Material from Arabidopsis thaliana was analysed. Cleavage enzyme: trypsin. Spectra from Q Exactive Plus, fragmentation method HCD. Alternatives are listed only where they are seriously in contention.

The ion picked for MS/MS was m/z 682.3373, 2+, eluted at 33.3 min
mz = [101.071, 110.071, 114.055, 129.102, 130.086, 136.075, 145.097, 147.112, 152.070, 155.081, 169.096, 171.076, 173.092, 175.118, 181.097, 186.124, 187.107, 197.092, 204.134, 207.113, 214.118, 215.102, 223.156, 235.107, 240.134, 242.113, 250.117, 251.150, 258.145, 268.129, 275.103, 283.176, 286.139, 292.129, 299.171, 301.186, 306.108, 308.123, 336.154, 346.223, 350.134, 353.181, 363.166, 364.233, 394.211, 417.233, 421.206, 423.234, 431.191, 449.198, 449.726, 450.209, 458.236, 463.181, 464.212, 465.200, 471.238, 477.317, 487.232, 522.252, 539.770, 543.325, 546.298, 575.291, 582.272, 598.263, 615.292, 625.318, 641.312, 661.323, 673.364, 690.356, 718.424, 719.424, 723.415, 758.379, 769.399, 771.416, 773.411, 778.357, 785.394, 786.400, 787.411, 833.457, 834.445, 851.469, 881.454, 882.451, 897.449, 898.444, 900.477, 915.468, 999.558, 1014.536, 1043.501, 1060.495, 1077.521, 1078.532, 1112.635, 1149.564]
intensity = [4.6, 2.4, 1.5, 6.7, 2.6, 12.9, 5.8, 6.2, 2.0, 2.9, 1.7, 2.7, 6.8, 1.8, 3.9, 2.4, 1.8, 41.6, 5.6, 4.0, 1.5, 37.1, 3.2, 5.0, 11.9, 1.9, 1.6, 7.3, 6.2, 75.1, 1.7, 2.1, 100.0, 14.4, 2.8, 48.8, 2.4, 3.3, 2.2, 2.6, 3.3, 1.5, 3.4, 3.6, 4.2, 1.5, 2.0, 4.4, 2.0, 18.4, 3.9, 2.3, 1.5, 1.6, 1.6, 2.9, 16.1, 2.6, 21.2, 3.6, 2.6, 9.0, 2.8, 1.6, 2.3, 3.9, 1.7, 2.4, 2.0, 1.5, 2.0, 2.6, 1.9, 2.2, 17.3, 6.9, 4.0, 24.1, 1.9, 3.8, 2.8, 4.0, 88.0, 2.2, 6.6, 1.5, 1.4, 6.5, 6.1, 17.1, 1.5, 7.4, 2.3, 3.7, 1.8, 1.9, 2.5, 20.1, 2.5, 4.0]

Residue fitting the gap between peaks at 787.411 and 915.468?
The spacing of 128.057 matches glutamine (Q), whose residue mass is 128.059.

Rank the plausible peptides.
(+42.01)-ATAYQPM(+15.99)K(+114.04)PGK (99%)

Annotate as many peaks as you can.
101.071 → imm. Q
114.055 → b1
129.102 → y1-H2O
130.086 → y1-NH3
136.075 → imm. Y
145.097 → TA-CO internal
147.112 → y1
155.081 → PG internal
173.092 → TA internal
186.124 → y2-H2O
187.107 → a2
197.092 → b2-H2O
204.134 → y2
207.113 → AY-CO internal
215.102 → b2
235.107 → AY internal
258.145 → a3
268.129 → b3-H2O
283.176 → y3-H2O
286.139 → b3
292.129 → YQ internal
301.186 → y3
336.154 → TAY internal
363.166 → AYQ internal
394.211 → y6++
421.206 → a4
431.191 → b4-H2O
449.198 → b4
449.726 → y7-NH3++
458.236 → y7++
464.212 → TAYQ internal
487.232 → PM(+15.99)K(+114.04) internal
539.770 → y8++
543.325 → y4
575.291 → y9++
615.292 → QPM(+15.99)K(+114.04) internal
690.356 → y5
723.415 → y6-CH4SO
787.411 → y6
851.469 → y7-CH4SO
898.444 → y7-NH3
915.468 → y7
1014.536 → y8-CH4SO
1078.532 → y8
1149.564 → y9

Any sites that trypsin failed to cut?
No missed cleavages.

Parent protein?
Small ribosomal subunit protein uS10z/uS10x (RPS20A, P49200), residues 2 to 12 (shared; other genes: 2).

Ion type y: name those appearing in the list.
y1, y2, y3, y4, y5, y6, y7, y8 and y9.

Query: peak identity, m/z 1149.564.
m/z 1149.564 is assigned as y9, that is, the last 9 residues (AYQPMKPGK), charge 1+.